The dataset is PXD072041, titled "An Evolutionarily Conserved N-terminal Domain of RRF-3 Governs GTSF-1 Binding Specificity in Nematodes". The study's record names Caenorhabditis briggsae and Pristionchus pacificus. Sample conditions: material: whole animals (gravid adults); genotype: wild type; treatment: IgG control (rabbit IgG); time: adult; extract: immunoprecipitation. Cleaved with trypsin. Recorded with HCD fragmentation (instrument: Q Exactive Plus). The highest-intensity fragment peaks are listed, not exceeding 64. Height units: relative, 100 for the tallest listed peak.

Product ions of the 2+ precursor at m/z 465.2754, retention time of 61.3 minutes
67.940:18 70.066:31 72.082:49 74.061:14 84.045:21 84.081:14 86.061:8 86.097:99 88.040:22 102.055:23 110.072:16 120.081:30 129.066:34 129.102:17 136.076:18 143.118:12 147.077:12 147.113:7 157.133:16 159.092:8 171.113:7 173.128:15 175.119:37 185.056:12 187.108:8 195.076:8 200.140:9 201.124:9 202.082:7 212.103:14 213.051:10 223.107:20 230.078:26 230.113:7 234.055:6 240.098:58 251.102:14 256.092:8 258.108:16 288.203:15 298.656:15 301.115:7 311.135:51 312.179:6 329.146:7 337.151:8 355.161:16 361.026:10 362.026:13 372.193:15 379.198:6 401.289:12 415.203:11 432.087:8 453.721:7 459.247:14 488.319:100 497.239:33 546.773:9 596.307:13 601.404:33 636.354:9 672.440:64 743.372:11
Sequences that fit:
* EQAISILR (0.50)
* EQAISLLR (0.50)
These differ only by I and L, which have the same mass.
Peak assignments (top candidate): {"y1": 175.12, "y2": 288.20, "y3": 401.29, "y4": 488.32, "y5": 601.40, "y6": 672.44, "b2": 258.11, "b3": 329.15, "b2-H2O": 240.10, "b3-H2O": 311.14, "a1": 102.06, "a2": 230.11, "int IS-CO": 173.13, "int IS": 201.12, "imm. E-H2O": 84.05, "imm. L/I": 86.10}
Likely interfering peptide: DNAVSYFHFHR/3 at m/z 464.89, with b2 230.08, b3 301.12, y2 312.18, y3 459.25, y4 596.31, y5 743.37